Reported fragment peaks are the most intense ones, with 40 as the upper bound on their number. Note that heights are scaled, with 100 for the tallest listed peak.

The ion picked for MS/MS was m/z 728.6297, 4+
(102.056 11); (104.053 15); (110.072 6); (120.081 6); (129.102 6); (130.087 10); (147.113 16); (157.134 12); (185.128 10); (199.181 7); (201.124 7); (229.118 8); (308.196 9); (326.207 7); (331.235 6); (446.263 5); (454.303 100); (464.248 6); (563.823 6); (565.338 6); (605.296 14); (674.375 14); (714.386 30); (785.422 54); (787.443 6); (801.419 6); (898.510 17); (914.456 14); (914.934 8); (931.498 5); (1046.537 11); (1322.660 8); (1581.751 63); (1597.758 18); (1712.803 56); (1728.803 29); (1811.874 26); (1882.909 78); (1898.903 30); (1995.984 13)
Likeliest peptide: SGALRDMVQNHIM[Oxidation]QMVALLAMEPPIK at M+2 (0.75) / SGALRDMVQNHIMQM[Oxidation]VALLAMEPPIK at M+2 (0.15)
The site of the modification is ambiguous.
From protein: Glucose-6-phosphate 1-dehydrogenase (zwf, P54547)
Position in protein: 231-256
Measured neutral mass: 2910.490 Da (M+2 peak)
Assignments, assuming the first:
(102.056 11) imm E; (104.053 15) imm M; (110.072 6) imm H; (120.081 6) ?; (129.102 6) y1-H2O; (130.087 10) y1-NH3; (147.113 16) y1; (157.134 12) AL-CO internal; (185.128 10) AL internal; (199.181 7) ?; (201.124 7) ?; (229.118 8) ?; (308.196 9) PPI internal; (326.207 7) ?; (331.235 6) ?; (446.263 5) ?; (454.303 100) y4; (464.248 6) ?; (563.823 6) ?; (565.338 6) y5-H2O; (605.296 14) b11++; (674.375 14) ?; (714.386 30) y6; (785.422 54) y7; (787.443 6) ?; (801.419 6) ?; (898.510 17) y8; (914.456 14) ?; (914.934 8) ?; (931.498 5) ?; (1046.537 11) ?; (1322.660 8) b12; (1581.751 63) ?; (1597.758 18) b14; (1712.803 56) ?; (1728.803 29) b15; (1811.874 26) ?; (1882.909 78) ?; (1898.903 30) b17; (1995.984 13) ?

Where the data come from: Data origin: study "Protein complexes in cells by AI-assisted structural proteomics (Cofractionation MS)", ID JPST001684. Species sampled: Bacillus subtilis subsp. subtilis str. 168. Conditions of this sample: strain: 168. Proteolysis was carried out with trypsin. MS used: Q Exactive.